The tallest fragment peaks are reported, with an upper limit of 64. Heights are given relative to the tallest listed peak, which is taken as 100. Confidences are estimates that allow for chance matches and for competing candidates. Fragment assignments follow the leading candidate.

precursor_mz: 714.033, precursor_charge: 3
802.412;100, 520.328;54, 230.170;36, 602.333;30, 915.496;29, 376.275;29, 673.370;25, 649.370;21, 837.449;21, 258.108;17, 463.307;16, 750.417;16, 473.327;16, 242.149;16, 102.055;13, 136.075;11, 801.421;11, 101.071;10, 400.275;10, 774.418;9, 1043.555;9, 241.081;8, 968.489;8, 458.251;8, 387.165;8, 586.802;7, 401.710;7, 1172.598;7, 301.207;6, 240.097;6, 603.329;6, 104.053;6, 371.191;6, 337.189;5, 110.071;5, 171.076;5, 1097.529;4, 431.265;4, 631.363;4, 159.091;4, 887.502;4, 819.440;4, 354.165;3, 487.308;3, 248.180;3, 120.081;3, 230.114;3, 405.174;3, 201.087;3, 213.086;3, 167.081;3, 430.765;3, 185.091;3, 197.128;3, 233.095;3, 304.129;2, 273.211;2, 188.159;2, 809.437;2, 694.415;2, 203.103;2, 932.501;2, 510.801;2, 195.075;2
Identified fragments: 101.07 imm. Q, 102.06 imm. E, 104.05 imm. M, 201.09 int. AE, 230.11 int. QE-CO, 230.17 tag ion, 240.10 int. QE-H2O, 242.15 int. LQ, 258.11 int. QE, 273.21 a1, 301.21 b1, 371.19 int. ELQ, 376.28 y1, 400.28 b2, 463.31 y2, 487.31 b3, 520.33 y3, 602.33 b4, 631.36 y4-H2O, 649.37 y4, 673.37 b5, 750.42 y5, 774.42 a6, 802.41 b6, 819.44 y6-H2O, 837.45 y6, 887.50 a7, 915.50 b7, 968.49 y7, 1043.56 b8, 1097.53 y8, 1172.60 b9
Sequence: (+229.16)-AVSDAELQEMSTEGSK(+229.16) 0.99
Formula: C83[13C]8H152N20[15N]2O34S
Calculated mass: 2139.0771 Da
Bond coverage: 15 of 15
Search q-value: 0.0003
Source protein: Clusterin (CLU, A0ABI7ZKA1)
Neutral mass: 2139.077 Da
Order taken from the database: none

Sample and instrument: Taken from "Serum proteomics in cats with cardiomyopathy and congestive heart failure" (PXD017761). Taxonomy: Felis catus. Conditions of this sample: material: serum. Protein digestion was performed with trypsin. MS/MS acquired on Q Exactive.